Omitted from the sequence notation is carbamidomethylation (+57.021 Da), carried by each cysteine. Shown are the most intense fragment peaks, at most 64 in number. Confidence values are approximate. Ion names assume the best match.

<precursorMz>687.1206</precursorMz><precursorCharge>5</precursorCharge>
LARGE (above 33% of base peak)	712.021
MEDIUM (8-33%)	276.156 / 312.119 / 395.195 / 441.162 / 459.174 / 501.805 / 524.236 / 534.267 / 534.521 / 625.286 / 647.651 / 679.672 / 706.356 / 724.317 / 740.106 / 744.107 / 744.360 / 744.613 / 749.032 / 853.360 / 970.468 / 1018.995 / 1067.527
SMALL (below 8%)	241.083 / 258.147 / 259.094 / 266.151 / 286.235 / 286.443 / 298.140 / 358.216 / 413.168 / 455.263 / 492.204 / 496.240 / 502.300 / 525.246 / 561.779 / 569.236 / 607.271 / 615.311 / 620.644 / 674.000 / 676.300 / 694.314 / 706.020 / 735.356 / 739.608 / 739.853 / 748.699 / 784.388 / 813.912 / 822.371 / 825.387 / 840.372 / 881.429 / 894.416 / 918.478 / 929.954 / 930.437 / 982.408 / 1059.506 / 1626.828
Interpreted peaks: 276.156 = y2; 615.311 = y11++; 813.912 = y15++; 970.468 = y18++; 1018.995 = y19++; 679.672 = y19+++; 1067.527 = y20++; 712.021 = y20+++; 259.094 = b2; 459.174 = b4; 724.317 = b7; 853.360 = b8; 982.408 = b9; 258.147 = y2-H2O; 784.388 = y7-H2O; 241.083 = b2-H2O; 312.119 = b3-H2O; 441.162 = b4-H2O; 266.151 = int. PPA; 298.140 = int. AEP; 395.195 = int. AEPP; 524.236 = int. PPAEE; 625.286 = int. PPAEET
Likeliest peptide: EEAEPPAEETSQPPPSEPKGDAAREGEKPDEK (0.90)
Calculated mass: 3430.5648 Da
Precursor mass error: +0.5 ppm
Matched intensity: 57%
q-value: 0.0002
From protein: Hypoxia up-regulated protein 1 (Hyou1, Q9JKR6)
Order not shown by the fragments: A3-E4, P5-A7, T10-Q12, P15-E17, P18-D21, A22-D30, E31-K32

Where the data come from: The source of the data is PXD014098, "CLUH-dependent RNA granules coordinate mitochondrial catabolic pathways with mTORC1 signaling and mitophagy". The sample was taken from Mus musculus. Sample conditions: material: primary hepatocytes; genotype: liver-specific Cluh knockout. Peptides were produced with trypsin as the protease. These are HCD spectra acquired on Q Exactive.